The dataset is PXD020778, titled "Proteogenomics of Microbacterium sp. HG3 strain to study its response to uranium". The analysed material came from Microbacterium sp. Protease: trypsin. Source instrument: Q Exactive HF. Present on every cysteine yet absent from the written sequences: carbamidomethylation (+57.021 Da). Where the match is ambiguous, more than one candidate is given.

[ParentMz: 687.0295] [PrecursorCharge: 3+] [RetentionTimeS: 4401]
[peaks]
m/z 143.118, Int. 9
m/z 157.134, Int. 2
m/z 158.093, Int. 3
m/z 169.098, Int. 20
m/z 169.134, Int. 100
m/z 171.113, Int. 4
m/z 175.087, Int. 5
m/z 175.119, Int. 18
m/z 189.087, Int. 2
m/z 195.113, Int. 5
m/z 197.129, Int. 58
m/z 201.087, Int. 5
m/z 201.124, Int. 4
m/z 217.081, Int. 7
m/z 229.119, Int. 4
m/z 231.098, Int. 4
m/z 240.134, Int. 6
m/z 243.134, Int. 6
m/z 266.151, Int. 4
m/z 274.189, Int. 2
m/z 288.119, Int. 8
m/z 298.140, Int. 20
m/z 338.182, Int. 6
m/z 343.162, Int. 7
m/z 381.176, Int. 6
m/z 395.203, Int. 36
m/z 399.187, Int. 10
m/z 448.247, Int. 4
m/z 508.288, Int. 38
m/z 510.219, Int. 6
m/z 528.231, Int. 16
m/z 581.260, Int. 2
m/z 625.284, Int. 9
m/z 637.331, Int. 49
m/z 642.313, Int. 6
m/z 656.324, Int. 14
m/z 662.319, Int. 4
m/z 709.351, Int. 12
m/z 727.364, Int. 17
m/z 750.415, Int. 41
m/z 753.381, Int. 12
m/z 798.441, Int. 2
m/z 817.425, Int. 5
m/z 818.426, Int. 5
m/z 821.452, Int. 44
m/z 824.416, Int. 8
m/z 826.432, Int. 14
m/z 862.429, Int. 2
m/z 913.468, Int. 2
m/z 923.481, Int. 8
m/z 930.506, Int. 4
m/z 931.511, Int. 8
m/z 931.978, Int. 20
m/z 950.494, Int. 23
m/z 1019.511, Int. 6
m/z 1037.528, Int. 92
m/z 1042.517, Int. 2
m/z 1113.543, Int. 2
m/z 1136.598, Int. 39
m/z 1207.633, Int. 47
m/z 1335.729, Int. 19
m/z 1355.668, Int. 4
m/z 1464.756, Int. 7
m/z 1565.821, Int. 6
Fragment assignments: 143.118 (internal AV-CO), 158.093 (y1-NH3), 169.098 (internal PA), 169.134 (a2), 171.113 (internal AV), 175.119 (y1), 189.087 (internal SE-CO), 195.113 (internal PP), 197.129 (b2), 201.087 (internal AE), 217.081 (internal SE), 231.098 (internal ET), 243.134 (internal LE), 266.151 (internal PPA), 288.119 (internal SEA), 298.140 (internal PAE), 338.182 (y2), 395.203 (y3), 399.187 (internal PAET), 508.288 (y4), 528.231 (internal PAETE), 625.284 (internal PPAETE), 637.331 (y5), 656.324 (internal PAETEK), 750.415 (y6), 821.452 (y7), 923.481 (b9), 931.978 (y17++), 950.494 (y8), 1019.511 (y9-H2O), 1037.528 (y9), 1136.598 (y10), 1207.633 (y11), 1335.729 (y12), 1565.821 (y14)
Rank 1: VPPAETEKAVSEALEIGYR
ID confidence: 99%
Next best: -
PTMs: none; Calculated mass: 2058.0633 Da; Mass error: +1.6 ppm; Explained intensity: 83%; Precursor neutral mass: 2058.067 Da